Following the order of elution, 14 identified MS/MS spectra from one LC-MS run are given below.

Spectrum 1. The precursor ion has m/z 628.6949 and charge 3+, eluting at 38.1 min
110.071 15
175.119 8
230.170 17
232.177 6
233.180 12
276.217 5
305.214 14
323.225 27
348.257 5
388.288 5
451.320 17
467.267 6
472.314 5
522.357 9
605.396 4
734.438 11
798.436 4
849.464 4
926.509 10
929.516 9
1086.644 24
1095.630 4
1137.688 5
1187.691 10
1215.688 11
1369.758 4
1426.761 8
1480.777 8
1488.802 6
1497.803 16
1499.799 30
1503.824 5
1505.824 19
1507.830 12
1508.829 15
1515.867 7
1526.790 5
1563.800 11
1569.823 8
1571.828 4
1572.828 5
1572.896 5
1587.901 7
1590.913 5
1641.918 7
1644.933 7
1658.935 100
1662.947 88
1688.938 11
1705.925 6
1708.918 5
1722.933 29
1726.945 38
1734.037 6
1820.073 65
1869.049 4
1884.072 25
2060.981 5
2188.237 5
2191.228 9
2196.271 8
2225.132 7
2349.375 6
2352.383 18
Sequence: [+304.2071]-SK[+304.2071]FDEM[+15.9949]AK[+304.2071] [0.90]
Elemental formula: C65[13C]21H141N13[15N]6O24S
Cleavages seen: 4 of 7
Order not fixed by the main ion series: S1-D4
Peak assignments: cleaved tag 305.214; y1 451.320; y2 522.357; y3-CH4SO 605.396; y4-CH4SO 734.438; y4 798.436; y5-CH4SO 849.464; b4 1086.644; a5 1187.691; b5 1215.688; b7-CH4SO 1369.758; prec 1884.072

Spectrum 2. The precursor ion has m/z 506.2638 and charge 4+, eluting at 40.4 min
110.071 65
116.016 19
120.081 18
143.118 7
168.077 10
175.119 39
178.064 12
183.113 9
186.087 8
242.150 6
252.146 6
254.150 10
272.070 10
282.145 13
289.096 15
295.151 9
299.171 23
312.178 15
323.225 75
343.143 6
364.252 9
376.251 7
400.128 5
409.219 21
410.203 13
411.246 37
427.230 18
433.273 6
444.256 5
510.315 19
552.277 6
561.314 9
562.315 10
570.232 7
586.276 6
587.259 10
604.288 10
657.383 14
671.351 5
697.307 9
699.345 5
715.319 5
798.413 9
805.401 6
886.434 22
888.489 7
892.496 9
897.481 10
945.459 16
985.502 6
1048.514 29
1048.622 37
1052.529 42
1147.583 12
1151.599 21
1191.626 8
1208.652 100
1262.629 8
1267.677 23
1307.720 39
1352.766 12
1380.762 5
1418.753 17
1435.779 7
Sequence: [+304.2071]-QGLQC[+57.0215]QVC[+57.0215]SFVVHR [0.90]
Elemental formula: C80[13C]7H141N25[15N]2O24S2
Cleavages seen: 6 of 13
Order not fixed by the main ion series: G2-S9
Peak assignments: imm H 110.071; imm F 120.081; y1 175.119; y2-NH3 295.151; internal GLQ 299.171; y2 312.178; y3 411.246; b1 433.273; y4 510.315; y5 657.383; y7-H2O 886.434; y8-H2O 985.502

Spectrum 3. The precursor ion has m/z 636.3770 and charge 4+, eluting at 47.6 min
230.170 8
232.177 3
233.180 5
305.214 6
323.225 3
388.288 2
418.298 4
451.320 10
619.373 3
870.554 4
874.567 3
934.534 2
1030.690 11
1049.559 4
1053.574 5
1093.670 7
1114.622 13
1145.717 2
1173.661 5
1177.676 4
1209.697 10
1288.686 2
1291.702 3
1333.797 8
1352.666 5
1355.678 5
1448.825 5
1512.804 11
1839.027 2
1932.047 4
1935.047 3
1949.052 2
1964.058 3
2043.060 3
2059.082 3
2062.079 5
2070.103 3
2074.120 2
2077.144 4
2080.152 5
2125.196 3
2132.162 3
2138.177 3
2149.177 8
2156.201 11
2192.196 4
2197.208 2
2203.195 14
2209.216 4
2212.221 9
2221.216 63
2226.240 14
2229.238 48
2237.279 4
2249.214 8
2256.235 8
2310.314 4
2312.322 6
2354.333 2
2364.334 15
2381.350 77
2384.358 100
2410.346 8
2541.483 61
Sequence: [+304.2071]-LEK[+304.2071]DDSTDFK[+304.2071]K[+304.2071] [0.90]
Elemental formula: C89[13C]28H192N18[15N]8O34
Cleavages seen: 6 of 10
Order not fixed by the main ion series: E2-D4, S6-T7, F9-K10
Peak assignments: cleaved tag 305.214; b1 418.298; y1 451.320; y3 1030.690; y4 1145.717; b5 1209.697; y6 1333.797; y7 1448.825; b8 1512.804; y10 2125.196

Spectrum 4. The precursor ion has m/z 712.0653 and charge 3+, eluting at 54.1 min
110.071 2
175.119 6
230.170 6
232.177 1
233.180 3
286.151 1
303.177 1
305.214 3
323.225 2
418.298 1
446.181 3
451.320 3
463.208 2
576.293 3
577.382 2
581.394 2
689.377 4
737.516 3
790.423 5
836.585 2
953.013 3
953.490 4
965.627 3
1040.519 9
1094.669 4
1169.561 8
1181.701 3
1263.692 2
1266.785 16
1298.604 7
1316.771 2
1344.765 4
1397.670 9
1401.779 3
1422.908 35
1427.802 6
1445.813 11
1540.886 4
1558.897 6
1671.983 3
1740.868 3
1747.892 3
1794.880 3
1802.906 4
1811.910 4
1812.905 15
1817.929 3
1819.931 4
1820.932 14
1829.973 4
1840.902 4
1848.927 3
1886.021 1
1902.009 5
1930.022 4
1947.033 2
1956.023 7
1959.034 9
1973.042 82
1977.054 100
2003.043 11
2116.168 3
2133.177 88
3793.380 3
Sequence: [+304.2071]-K[+304.2071]VEESYTLLC[+57.0215]QR [0.99]
Elemental formula: C81[13C]14H158N20[15N]4O28S
Cleavages seen: 11 of 11
Order not fixed by the main ion series: none
Peak assignments: y1 175.119; y2-NH3 286.151; y2 303.177; cleaved tag 305.214; y3-NH3 446.181; y3 463.208; y4 576.293; y5 689.377; b1 737.516; y6 790.423; b2 836.585; y7 953.490; b3 965.627; y8 1040.519; b4 1094.669; y9 1169.561; b5 1181.701; y10 1298.604; a6 1316.771; b6 1344.765; y11 1397.670; b7-H2O 1427.802; b7 1445.813; b8-H2O 1540.886; b8 1558.897; b9 1671.983

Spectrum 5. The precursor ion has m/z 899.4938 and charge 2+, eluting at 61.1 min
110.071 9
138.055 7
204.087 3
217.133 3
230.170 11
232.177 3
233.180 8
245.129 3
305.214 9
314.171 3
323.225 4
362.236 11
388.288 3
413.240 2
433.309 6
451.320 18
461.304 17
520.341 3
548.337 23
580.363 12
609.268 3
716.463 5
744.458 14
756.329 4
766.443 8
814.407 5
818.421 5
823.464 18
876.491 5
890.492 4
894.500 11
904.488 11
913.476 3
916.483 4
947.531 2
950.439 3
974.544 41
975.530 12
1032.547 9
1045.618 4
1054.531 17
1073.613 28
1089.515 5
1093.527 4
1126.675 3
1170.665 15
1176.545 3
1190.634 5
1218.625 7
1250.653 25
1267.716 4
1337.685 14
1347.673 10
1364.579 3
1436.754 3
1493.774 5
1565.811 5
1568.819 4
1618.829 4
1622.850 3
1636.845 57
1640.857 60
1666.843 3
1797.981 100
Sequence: [+304.2071]-GVSPVC[+57.0215]AGWEK[+304.2071] [0.99]
Elemental formula: C68[13C]14H130N16[15N]4O22S
Cleavages seen: 9 of 10
Order not fixed by the main ion series: P4-V5
Peak assignments: cleaved tag 305.214; b1 362.236; a2 433.309; y1 451.320; b2 461.304; a3 520.341; b3 548.337; y2 580.363; a5 716.463; b5 744.458; y3 766.443; y4 823.464; y5-H2O 876.491; prec-H2O²⁺ 890.492; y5 894.500; b6 904.488; a7 947.531; b7 975.530; b8 1032.547; y6 1054.531; a9 1190.634; b9 1218.625; y8 1250.653; y9 1337.685; b10 1347.673; y10 1436.754; prec 1797.981

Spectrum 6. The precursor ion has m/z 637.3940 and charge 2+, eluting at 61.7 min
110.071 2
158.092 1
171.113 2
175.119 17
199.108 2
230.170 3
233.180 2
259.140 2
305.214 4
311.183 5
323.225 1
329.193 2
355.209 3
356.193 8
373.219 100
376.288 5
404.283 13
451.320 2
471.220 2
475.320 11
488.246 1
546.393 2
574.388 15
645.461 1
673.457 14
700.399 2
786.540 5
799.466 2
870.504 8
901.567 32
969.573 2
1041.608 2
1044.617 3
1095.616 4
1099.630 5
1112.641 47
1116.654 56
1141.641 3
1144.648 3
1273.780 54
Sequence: [+304.2071]-GLVVLSPER [0.99]
Elemental formula: C51[13C]7H101N13[15N]2O16
Cleavages seen: 5 of 8
Order not fixed by the main ion series: G1-L2, S6-E8
Peak assignments: y1-NH3 158.092; y1 175.119; cleaved tag 305.214; y4-NH3 471.220; b2 475.320; y4 488.246; a3 546.393; b3 574.388; a4 645.461; b4 673.457; y6 700.399; b5 786.540; y7 799.466; prec 1273.780

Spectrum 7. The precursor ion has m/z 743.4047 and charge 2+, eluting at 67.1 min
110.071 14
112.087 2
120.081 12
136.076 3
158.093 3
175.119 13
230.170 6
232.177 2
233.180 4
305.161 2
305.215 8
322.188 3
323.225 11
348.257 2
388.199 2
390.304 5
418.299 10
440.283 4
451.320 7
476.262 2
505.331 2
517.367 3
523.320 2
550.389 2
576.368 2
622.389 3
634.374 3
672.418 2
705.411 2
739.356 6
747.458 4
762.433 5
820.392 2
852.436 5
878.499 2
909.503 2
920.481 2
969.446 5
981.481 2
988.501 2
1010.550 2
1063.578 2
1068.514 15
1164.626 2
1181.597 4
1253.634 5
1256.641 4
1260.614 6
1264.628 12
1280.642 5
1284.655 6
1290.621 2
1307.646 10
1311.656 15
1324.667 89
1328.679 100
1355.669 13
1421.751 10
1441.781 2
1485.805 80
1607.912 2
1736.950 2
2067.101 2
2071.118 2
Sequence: [+304.2071]-LVTEMGQTFR [0.99]
Elemental formula: C59[13C]7H109N15[15N]2O19S
Cleavages seen: 7 of 9
Order not fixed by the main ion series: T3-E4, G6-Q7
Peak assignments: imm R-NH3 112.087; imm F 120.081; y1-NH3 158.093; y1 175.119; y2-NH3 305.161; cleaved tag 305.215; y2 322.188; a1 390.304; b1 418.299; b2 517.367; y6 739.356; b4 747.458; b5 878.499; y8 969.446; b7 1063.578; y9 1068.514; b8 1164.626; prec 1485.805

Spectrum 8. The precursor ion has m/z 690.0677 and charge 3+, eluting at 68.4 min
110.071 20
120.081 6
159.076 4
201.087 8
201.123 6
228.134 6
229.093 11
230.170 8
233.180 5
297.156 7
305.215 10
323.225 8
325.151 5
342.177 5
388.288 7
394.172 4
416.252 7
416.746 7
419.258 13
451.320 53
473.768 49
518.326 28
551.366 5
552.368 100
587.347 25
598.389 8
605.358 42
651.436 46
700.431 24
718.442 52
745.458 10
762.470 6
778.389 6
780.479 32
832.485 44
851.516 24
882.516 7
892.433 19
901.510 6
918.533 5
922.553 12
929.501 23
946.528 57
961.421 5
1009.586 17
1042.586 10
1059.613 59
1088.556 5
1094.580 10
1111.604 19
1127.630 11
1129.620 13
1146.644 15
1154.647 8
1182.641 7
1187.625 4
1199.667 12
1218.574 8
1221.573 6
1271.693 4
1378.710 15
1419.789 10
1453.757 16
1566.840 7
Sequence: [+304.2071]-NVSLNNLSAAEVTK[+304.2071] [0.99]
Elemental formula: C77[13C]14H156N20[15N]4O29
Cleavages seen: 13 of 13
Order not fixed by the main ion series: none
Peak assignments: internal SA 159.076; internal AE 201.087; internal SL 201.123; internal LN 228.134; internal NN 229.093; cleaved tag 305.215; internal LNN 342.177; b1 419.258; y1 451.320; b2 518.326; y2 552.368; b3-H2O 587.347; b3 605.358; y3 651.436; b4-H2O 700.431; b4 718.442; y4-H2O 762.470; y4 780.479; b5 832.485; y5 851.516; a6 918.533; y6 922.553; b6-NH3 929.501; b6 946.528; y7 1009.586; b7-NH3 1042.586; b7 1059.613; b8-NH3 1129.620; b8 1146.644; b9-H2O 1199.667; b10-NH3 1271.693

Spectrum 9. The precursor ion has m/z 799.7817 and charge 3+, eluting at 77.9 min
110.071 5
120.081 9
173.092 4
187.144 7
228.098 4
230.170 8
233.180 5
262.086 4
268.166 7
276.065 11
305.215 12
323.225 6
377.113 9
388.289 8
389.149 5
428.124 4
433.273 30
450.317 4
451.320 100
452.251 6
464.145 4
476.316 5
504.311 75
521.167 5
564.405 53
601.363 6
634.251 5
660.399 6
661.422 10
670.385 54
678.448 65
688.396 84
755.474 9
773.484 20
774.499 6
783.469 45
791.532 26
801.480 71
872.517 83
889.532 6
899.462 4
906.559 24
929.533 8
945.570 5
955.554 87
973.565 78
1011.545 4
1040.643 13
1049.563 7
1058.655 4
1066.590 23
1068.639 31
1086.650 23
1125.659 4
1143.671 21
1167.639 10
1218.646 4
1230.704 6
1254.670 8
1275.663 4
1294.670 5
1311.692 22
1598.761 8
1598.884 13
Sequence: [+304.2071]-QAPSIATIGSTC[+57.0215]DLNLK[+304.2071] [0.99]
Elemental formula: C91[13C]14H179N23[15N]4O33S
Cleavages seen: 16 of 16
Order not fixed by the main ion series: none
Peak assignments: internal AT 173.092; internal TC[+57.0215] 262.086; internal C[+57.0215]D 276.065; cleaved tag 305.215; internal TC[+57.0215]D 377.113; internal C[+57.0215]DL 389.149; b1 433.273; y1 451.320; internal STC[+57.0215]D 464.145; a2 476.316; b2 504.311; y2 564.405; b3 601.363; a4 660.399; y3-NH3 661.422; b4-H2O 670.385; y3 678.448; b4 688.396; a5 773.484; y4-NH3 774.499; b5-H2O 783.469; y4 791.532; b5 801.480; b6 872.517; y5-NH3 889.532; y5 906.559; a7 945.570; b7-H2O 955.554; b7 973.565; y6-NH3 1049.563; a8 1058.655; y6 1066.590; b8-H2O 1068.639; b8 1086.650; b9-H2O 1125.659; b9 1143.671; y7 1167.639; b10 1230.704; y8 1254.670; y9-NH3 1294.670; y9 1311.692

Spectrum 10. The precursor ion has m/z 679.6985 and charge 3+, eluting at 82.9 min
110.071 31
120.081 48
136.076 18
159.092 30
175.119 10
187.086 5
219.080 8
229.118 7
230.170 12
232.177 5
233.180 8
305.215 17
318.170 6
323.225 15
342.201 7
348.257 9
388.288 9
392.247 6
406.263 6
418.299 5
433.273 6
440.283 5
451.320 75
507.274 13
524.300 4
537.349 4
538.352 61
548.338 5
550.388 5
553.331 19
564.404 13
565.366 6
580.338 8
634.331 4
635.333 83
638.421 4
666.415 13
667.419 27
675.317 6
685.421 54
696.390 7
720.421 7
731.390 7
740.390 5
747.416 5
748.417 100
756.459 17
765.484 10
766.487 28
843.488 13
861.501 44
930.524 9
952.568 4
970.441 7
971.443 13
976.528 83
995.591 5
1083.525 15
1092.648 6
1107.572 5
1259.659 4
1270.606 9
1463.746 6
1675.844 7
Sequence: [+304.2071]-SDQLLDMSSAFSK[+304.2071] [0.99]
Elemental formula: C76[13C]14H147N17[15N]4O29S
Cleavages seen: 12 of 12
Order not fixed by the main ion series: none
Peak assignments: imm F 120.081; internal MS 219.080; internal LD 229.118; cleaved tag 305.215; internal LLD 342.201; b1 392.247; y1 451.320; b2 507.274; y2 538.352; b3 635.333; y3 685.421; a4 720.421; b4-NH3 731.390; b4 748.417; y4 756.459; y5 843.488; b5 861.501; y6 930.524; b6 976.528; b7 1107.572

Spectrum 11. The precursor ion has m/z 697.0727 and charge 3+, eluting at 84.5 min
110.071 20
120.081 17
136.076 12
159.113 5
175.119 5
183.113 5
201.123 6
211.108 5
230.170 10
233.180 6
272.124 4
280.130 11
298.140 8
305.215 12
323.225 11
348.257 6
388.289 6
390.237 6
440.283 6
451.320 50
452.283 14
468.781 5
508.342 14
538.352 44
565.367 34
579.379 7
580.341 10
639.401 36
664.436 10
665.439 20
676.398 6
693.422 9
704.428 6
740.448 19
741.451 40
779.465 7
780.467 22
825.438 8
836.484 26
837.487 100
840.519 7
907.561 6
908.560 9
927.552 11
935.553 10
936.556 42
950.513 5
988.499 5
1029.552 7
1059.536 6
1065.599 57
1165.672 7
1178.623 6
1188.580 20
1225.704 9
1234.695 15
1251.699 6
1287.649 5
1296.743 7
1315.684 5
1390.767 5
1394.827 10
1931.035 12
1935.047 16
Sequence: [+304.2071]-FIVDGVEVSVTTSK[+304.2071] [0.99]
Elemental formula: C82[13C]14H159N17[15N]4O29
Cleavages seen: 10 of 13
Order not fixed by the main ion series: E7-V10
Peak assignments: imm F 120.081; internal VDG 272.124; cleaved tag 305.215; y1 451.320; b1 452.283; y2 538.352; b2 565.367; y3 639.401; b3 664.436; y4 740.448; b4 779.465; b5 836.484; a6 907.561; b6 935.553

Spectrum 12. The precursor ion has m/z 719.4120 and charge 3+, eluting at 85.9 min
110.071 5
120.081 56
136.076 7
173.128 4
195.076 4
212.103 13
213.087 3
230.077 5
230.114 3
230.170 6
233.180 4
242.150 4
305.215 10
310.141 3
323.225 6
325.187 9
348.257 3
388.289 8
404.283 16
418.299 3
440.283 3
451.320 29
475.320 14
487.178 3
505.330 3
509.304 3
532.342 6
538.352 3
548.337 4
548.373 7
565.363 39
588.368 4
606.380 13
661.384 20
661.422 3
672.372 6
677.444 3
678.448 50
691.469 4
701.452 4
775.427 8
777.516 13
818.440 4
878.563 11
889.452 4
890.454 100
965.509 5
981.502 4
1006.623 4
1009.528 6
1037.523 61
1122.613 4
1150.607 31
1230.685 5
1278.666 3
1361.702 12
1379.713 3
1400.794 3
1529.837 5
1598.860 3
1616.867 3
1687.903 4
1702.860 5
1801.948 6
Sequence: [+304.2071]-VAGENDFLQTVINK[+304.2071] [0.99]
Elemental formula: C84[13C]14H160N20[15N]4O29
Cleavages seen: 13 of 13
Order not fixed by the main ion series: none
Peak assignments: imm F 120.081; internal QT-H2O 212.103; internal ND 230.077; internal QT 230.114; internal LQ 242.150; cleaved tag 305.215; b1 404.283; y1 451.320; b2 475.320; b3 532.342; y2-NH3 548.337; y2 565.363; b4 661.384; y3-NH3 661.422; y3 678.448; b5 775.427; y4 777.516; y5 878.563; b6 890.454; y6 1006.623; a7 1009.528; b7 1037.523; a8 1122.613; b8 1150.607; b9 1278.666; b10-H2O 1361.702; b10 1379.713; b13-H2O 1687.903

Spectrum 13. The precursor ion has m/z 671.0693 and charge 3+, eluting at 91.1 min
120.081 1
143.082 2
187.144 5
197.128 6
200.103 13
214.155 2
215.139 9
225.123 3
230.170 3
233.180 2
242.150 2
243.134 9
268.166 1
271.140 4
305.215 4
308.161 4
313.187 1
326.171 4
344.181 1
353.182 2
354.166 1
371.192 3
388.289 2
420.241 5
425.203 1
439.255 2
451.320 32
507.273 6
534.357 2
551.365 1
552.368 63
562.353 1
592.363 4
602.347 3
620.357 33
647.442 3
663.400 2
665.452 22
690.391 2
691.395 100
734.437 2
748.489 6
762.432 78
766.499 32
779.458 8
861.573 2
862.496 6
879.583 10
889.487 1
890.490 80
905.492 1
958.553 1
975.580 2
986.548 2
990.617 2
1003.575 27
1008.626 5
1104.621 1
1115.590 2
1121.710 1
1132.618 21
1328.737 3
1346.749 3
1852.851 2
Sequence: [+304.2071]-DSLAAQLEITLTK[+304.2071] [0.99]
Elemental formula: C77[13C]14H157N17[15N]4O28
Cleavages seen: 12 of 12
Order not fixed by the main ion series: none
Peak assignments: internal AA 143.082; internal IT-CO 187.144; internal IT-H2O 197.128; internal AQ 200.103; internal QL-CO 214.155; internal IT 215.139; internal LE-H2O 225.123; internal QL 242.150; internal LE 243.134; internal AAQ 271.140; cleaved tag 305.215; internal AQL 313.187; internal EIT-H2O 326.171; internal EIT 344.181; internal QLE-H2O 353.182; internal QLE 371.192; b1 420.241; y1 451.320; b2 507.273; y2-H2O 534.357; y2 552.368; a3 592.363; b3-H2O 602.347; b3 620.357; y3-H2O 647.442; a4 663.400; y3 665.452; b4 691.395; a5 734.437; y4-H2O 748.489; b5 762.432; y4 766.499; y5-H2O 861.573; a6 862.496; y5 879.583; b6 890.490; a7 975.580; b7-NH3 986.548; y6-H2O 990.617; b7 1003.575; y6 1008.626; a8 1104.621; b8-NH3 1115.590; y7 1121.710; b8 1132.618; b10-H2O 1328.737; b10 1346.749

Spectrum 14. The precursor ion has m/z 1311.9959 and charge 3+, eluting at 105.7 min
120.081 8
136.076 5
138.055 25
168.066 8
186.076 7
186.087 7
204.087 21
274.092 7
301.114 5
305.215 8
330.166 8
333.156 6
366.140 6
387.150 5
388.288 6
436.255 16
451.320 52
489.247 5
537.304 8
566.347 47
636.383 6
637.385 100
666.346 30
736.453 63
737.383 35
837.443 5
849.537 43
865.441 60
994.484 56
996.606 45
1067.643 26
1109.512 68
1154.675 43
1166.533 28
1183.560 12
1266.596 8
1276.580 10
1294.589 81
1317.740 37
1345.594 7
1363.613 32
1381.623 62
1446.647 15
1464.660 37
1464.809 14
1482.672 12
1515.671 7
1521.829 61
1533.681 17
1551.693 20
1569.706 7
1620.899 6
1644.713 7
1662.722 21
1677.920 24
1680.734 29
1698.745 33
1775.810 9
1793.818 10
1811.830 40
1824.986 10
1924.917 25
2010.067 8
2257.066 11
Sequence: [+304.2071]-MTEAQEDGQSTSELIGQFGVGFYSAFLVADK[+304.2071] [0.99]
Elemental formula: C163[13C]14H271N37[15N]4O57S
Cleavages seen: 29 of 30
Order not fixed by the main ion series: G16-Q17
Peak assignments: imm F 120.081; imm Y 136.076; internal GQ 186.087; internal DGQ 301.114; cleaved tag 305.215; internal SEL 330.166; internal GQF 333.156; b1 436.255; y1 451.320; b2 537.304; y2 566.347; y3 637.385; b3 666.346; y4 736.453; b4 737.383; a5 837.443; y5 849.537; b5 865.441; b6 994.484; y6 996.606; y7 1067.643; b7 1109.512; y8 1154.675; b8 1166.533; a9 1266.596; b9-H2O 1276.580; b9 1294.589; y9 1317.740; b10-H2O 1363.613; b10 1381.623; b11-H2O 1464.660; y10 1464.809; b11 1482.672; y11 1521.829; b12-H2O 1551.693; b12 1569.706; y12 1620.899; y13 1677.920; b13-H2O 1680.734; b13 1698.745; b14-H2O 1793.818; b14 1811.830; y14 1824.986; b15 1924.917; y16 2010.067; b18 2257.066

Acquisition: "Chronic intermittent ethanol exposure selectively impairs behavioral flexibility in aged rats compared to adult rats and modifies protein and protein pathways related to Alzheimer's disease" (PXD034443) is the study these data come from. The sample was prepared from Rattus norvegicus. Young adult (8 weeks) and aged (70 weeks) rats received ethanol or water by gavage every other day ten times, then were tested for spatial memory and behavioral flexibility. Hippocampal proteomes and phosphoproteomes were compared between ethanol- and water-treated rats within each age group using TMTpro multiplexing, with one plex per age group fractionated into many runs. Sample conditions: material: hippocampus; time: aged (70 weeks old at start); tmt mix: ethanol gavage and water gavage rats; fraction: 7. enzyme=trypsin. Run on Q Exactive HF.